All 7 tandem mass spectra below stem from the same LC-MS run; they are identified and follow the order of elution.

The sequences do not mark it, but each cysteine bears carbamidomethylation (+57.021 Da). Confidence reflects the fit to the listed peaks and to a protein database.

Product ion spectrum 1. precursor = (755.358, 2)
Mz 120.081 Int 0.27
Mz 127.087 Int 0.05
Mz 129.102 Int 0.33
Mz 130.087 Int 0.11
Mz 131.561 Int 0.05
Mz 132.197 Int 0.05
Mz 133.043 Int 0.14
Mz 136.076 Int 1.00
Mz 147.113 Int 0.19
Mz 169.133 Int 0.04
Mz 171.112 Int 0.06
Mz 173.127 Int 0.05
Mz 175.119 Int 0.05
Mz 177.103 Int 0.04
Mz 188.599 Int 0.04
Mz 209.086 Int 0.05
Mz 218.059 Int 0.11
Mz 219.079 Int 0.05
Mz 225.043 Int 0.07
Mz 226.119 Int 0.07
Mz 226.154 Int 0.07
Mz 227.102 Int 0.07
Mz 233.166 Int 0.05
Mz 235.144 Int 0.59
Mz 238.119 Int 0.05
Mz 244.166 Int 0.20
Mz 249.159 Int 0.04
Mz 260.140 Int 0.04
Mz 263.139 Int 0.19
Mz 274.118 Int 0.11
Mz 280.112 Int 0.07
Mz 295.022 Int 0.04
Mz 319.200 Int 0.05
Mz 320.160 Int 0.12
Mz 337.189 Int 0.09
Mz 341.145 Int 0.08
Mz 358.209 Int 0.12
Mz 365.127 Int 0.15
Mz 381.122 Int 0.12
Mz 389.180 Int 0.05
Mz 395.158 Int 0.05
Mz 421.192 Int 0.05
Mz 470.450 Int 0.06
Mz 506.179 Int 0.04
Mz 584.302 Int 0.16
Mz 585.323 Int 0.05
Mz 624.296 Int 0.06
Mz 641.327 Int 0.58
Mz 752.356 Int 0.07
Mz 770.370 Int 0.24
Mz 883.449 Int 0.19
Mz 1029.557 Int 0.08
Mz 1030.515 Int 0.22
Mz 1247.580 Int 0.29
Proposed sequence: VYGCFLEGPENPK
Confidence: 99%
Modifications: only the fixed ones
Chemical formula: C68H100N16O21S
Monoisotopic mass: 1508.6970 Da
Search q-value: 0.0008
Peak annotations: 120.081 is F immonium; 129.102 is y_1-H2O+; 130.087 is y_1-NH3+; 133.043 is C(cam) immonium; 136.076 is Y immonium; 147.113 is y_1+; 218.059 is internal-GC; 226.154 is y_2-H2O+; 227.102 is internal-PE; 235.144 is a_2+; 244.166 is y_2+; 263.139 is b_2+; 320.160 is b_3+; 341.145 is internal-PEN; 358.209 is y_3+; 365.127 is internal-GCF; 381.122 is internal-YGC; 421.192 is internal-CFL; 584.302 is y_5+; 624.296 is y_11++; 641.327 is y_6+; 752.356 is y_7-H2O+; 770.370 is y_7+; 883.449 is y_8+; 1030.515 is y_9+; 1247.580 is y_11+

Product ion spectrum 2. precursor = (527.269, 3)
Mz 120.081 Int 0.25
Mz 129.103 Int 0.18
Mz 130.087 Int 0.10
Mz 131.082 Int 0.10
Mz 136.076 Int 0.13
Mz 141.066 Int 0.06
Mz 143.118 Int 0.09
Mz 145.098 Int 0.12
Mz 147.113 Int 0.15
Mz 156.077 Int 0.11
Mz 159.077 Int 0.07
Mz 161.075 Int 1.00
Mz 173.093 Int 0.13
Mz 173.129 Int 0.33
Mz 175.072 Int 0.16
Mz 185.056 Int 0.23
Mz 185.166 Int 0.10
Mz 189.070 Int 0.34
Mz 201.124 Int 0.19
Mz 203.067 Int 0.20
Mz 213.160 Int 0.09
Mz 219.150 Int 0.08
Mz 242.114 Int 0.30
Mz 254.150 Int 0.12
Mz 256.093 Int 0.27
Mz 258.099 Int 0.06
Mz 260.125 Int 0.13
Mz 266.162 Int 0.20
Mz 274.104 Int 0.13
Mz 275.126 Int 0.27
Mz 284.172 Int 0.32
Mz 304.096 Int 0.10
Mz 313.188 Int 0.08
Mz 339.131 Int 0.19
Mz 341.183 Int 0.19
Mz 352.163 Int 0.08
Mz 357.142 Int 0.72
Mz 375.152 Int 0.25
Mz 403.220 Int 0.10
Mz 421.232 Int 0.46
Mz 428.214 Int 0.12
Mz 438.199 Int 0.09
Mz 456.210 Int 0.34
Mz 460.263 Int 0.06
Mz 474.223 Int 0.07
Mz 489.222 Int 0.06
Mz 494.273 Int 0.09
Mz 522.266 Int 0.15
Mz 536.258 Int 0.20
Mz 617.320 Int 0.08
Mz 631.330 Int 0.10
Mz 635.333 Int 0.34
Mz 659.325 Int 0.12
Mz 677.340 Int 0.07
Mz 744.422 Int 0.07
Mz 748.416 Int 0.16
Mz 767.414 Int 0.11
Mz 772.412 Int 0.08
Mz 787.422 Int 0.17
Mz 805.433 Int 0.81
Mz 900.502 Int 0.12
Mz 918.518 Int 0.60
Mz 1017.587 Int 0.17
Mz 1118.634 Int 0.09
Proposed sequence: GMDSATVLGIVDHHK
Confidence: 99%
Modifications: none
Chemical formula: C67H110N20O22S
Monoisotopic mass: 1578.7824 Da
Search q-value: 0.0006
Peak annotations: 129.103 is y_1-H2O+; 130.087 is y_1-NH3+; 131.082 is internal-SA-CO; 141.066 is internal-SA-H2O; 145.098 is internal-AT-CO; 147.113 is y_1+; 159.077 is internal-SA; 161.075 is a_2+; 173.093 is internal-AT; 173.129 is internal-TV-CO; 175.072 is internal-DS-CO; 185.056 is internal-DS-H2O; 185.166 is internal-VL-CO; 189.070 is b_2+; 201.124 is internal-TV; 203.067 is internal-DS; 213.160 is internal-VL; 242.114 is internal-SAT-H2O; 256.093 is internal-DSA-H2O; 260.125 is internal-SAT; 266.162 is y_2-H2O+; 274.104 is internal-DSA; 275.126 is internal-HH; 284.172 is y_2+; 304.096 is b_3+; 352.163 is internal-VDH; 375.152 is internal-DSAT; 403.220 is y_7++; 421.232 is y_3+; 489.222 is internal-VDHH; 536.258 is y_4+; 617.320 is y_5-H2O+; 635.333 is y_5+; 748.416 is y_6+; 787.422 is y_7-H2O+; 805.433 is y_7+; 900.502 is y_8-H2O+; 918.518 is y_8+; 1017.587 is y_9+; 1118.634 is y_10+

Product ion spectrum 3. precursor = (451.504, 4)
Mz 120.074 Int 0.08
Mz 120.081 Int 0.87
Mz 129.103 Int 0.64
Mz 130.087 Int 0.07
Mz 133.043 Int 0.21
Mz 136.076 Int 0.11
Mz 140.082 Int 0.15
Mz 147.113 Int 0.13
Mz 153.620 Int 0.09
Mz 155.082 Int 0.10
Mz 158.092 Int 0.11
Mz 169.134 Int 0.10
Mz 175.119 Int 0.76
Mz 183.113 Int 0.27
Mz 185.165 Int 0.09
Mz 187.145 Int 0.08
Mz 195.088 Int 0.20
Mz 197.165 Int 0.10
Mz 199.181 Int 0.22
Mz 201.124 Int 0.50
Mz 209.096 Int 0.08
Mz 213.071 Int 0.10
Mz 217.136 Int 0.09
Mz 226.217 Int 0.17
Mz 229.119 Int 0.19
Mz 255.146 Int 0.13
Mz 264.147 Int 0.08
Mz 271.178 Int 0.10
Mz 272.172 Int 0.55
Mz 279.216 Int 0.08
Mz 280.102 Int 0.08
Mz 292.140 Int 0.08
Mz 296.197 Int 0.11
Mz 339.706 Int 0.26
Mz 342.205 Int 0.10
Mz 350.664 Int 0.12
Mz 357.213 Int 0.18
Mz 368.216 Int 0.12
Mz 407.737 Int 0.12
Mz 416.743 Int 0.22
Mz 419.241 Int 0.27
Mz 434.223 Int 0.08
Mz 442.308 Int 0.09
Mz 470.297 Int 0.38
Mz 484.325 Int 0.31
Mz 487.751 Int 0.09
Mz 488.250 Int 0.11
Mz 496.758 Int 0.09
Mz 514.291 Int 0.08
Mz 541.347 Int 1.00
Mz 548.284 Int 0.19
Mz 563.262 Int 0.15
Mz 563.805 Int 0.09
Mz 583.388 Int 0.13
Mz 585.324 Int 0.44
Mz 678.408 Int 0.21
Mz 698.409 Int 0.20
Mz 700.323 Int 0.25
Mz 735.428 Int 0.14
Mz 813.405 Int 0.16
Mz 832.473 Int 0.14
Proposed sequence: DLKIDIICPGHGPVLR
Confidence: 99%
Modifications: only the fixed ones
Chemical formula: C80H135N23O22S
Monoisotopic mass: 1801.9873 Da
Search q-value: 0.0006
Peak annotations: 133.043 is C(cam) immonium; 155.082 is internal-PG; 158.092 is y_1-NH3+; 175.119 is y_1+; 195.088 is internal-GH; 201.124 is a_2+; 229.119 is b_2+; 271.178 is y_5++; 292.140 is internal-PGH; 339.706 is y_6++; 342.205 is internal-IDI; 357.213 is b_3+; 368.216 is y_7++; 416.743 is y_8++; 470.297 is b_4+; 484.325 is y_4+; 488.250 is y_9-NH3++; 496.758 is y_9++; 541.347 is y_5+; 585.324 is b_5+; 678.408 is y_6+; 698.409 is b_6+; 735.428 is y_7+; 832.473 is y_8+

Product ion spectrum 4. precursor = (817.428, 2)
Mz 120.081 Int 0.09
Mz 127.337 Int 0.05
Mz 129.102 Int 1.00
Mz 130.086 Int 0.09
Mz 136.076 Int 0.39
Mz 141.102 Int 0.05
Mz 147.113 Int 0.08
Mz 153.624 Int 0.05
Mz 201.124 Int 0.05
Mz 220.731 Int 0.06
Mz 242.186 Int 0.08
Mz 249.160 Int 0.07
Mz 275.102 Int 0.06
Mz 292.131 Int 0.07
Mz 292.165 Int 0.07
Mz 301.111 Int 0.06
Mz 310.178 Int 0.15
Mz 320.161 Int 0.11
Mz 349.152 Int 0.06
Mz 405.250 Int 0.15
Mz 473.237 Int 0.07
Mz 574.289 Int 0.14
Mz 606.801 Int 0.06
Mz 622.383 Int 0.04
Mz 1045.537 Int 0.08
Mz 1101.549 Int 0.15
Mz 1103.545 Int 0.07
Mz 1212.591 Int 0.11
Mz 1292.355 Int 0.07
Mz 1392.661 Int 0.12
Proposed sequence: LKYQGLDLETYYK
Confidence: 99%
Modifications: none
Chemical formula: C77H116N16O23
Monoisotopic mass: 1632.8399 Da
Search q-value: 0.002
Peak annotations: 129.102 is y_1-H2O+; 130.086 is y_1-NH3+; 136.076 is Y immonium; 147.113 is y_1+; 242.186 is b_2+; 292.131 is internal-YQ; 292.165 is y_2-H2O+; 310.178 is y_2+; 349.152 is internal-YQG; 405.250 is b_3+; 473.237 is y_3+; 574.289 is y_4+; 1101.549 is y_9+; 1392.661 is y_11+

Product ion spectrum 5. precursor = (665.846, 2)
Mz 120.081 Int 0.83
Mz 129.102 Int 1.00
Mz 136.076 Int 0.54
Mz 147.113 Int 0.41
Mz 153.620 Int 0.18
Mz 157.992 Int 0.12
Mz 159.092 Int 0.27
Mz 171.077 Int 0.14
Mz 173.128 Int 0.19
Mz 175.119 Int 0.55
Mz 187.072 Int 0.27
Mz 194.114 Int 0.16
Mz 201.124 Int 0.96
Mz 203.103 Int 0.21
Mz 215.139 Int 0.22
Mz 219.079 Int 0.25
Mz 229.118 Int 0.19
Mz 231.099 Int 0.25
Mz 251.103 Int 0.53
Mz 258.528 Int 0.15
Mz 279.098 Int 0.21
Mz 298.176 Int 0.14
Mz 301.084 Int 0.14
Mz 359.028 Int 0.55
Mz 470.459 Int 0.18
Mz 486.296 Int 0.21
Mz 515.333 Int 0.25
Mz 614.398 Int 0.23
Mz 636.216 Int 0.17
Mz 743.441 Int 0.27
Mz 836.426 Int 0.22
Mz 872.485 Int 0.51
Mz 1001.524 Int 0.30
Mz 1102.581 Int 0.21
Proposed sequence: DLTEEEVNLLR
Confidence: 99%
Modifications: none
Chemical formula: C56H95N15O22
Monoisotopic mass: 1329.6776 Da
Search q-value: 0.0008
Peak annotations: 175.119 is y_1+; 201.124 is a_2+; 229.118 is b_2+; 515.333 is y_4+; 614.398 is y_5+; 743.441 is y_6+; 872.485 is y_7+; 1001.524 is y_8+; 1102.581 is y_9+

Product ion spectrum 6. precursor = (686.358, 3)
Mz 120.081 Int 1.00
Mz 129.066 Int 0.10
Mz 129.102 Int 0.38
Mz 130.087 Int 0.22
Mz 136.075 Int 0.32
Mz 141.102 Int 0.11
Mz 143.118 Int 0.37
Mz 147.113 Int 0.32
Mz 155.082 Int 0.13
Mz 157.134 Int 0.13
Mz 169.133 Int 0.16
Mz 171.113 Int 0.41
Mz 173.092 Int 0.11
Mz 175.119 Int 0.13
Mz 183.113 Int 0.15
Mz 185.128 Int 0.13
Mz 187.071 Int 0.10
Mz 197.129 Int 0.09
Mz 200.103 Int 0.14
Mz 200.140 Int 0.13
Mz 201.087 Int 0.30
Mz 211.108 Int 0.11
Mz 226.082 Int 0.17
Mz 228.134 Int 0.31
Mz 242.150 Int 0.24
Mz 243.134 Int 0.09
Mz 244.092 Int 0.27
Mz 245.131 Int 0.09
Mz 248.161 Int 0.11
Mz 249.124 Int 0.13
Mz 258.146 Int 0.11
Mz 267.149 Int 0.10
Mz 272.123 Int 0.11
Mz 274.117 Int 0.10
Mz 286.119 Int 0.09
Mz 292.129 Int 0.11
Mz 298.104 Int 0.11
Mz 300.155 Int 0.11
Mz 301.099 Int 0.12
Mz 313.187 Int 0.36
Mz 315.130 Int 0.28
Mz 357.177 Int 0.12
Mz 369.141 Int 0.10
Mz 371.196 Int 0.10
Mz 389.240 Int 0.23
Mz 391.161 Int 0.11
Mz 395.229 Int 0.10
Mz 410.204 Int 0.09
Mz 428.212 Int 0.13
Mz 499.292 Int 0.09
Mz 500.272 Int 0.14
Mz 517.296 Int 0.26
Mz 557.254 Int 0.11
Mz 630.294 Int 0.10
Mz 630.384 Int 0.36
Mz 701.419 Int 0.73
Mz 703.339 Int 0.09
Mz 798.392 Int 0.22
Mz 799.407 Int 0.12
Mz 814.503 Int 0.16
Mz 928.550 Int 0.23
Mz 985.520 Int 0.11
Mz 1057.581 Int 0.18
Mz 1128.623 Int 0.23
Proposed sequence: VAEADAQLMAENIALQLEK
Confidence: 99%
Modifications: none
Chemical formula: C88H149N23O31S
Monoisotopic mass: 2056.0511 Da
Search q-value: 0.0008
Peak annotations: 129.102 is y_1-H2O+; 130.087 is y_1-NH3+; 143.118 is a_2+; 147.113 is y_1+; 171.113 is b_2+; 258.146 is y_2-H2O+; 272.123 is internal-AEA; 300.155 is b_3+; 313.187 is internal-AQL; 315.130 is internal-DAQ; 357.177 is internal-ENI; 371.196 is b_4+; 389.240 is y_3+; 428.212 is internal-DAQL; 499.292 is y_4-H2O+; 500.272 is y_4-NH3+; 517.296 is y_4+; 557.254 is b_6+; 630.384 is y_5+; 701.419 is y_6+; 798.392 is b_8+; 814.503 is y_7+; 928.550 is y_8+; 1057.581 is y_9+; 1128.623 is y_10+

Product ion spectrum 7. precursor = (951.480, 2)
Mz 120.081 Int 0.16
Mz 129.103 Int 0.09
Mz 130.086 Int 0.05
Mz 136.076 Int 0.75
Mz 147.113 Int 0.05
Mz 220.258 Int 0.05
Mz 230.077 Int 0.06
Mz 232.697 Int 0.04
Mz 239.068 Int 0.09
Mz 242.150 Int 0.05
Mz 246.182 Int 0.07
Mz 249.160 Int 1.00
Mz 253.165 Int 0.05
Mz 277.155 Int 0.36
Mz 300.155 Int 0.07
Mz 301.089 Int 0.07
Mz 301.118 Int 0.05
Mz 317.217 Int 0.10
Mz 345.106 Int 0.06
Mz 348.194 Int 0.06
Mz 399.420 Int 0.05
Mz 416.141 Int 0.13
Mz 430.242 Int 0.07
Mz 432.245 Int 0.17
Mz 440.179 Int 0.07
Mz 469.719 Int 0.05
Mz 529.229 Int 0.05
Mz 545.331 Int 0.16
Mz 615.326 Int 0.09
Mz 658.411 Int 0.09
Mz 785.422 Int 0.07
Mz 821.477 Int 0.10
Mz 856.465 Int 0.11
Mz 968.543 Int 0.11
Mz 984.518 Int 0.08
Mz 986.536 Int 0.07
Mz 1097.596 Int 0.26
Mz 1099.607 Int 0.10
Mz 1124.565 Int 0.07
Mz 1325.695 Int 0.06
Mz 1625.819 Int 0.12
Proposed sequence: YIADNDIEFYILDAVK
Confidence: 99%
Modifications: none
Chemical formula: C89H132N18O28
Monoisotopic mass: 1900.9458 Da
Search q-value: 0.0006
Peak annotations: 120.081 is F immonium; 129.103 is y_1-H2O+; 130.086 is y_1-NH3+; 136.076 is Y immonium; 147.113 is y_1+; 230.077 is internal-DN; 246.182 is y_2+; 249.160 is a_2+; 277.155 is b_2+; 300.155 is internal-IAD; 317.217 is y_3+; 345.106 is internal-DND; 348.194 is b_3+; 416.141 is internal-ADND; 432.245 is y_4+; 440.179 is internal-EFY; 545.331 is y_5+; 658.411 is y_6+; 821.477 is y_7+; 968.543 is y_8+; 1097.596 is y_9+; 1325.695 is y_11+; 1625.819 is y_14+

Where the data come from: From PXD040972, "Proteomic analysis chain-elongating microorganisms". Cell pellets lysed by bead beating in TEAB/NaDOC/B-PER, TCA precipitation, reduction, alkylation, trypsin digestion, HLB SPE; nanoLC C18 (EASY-nLC 1200) with Q Exactive Plus Orbitrap, DDA top 10, label-free quantification. Sample details: organism: Clostridium kluyveri-dominated enrichment culture; material: cell pellet; medium: mineral medium. Peptides were generated by digestion with trypsin. The data were collected using HCD fragmentation.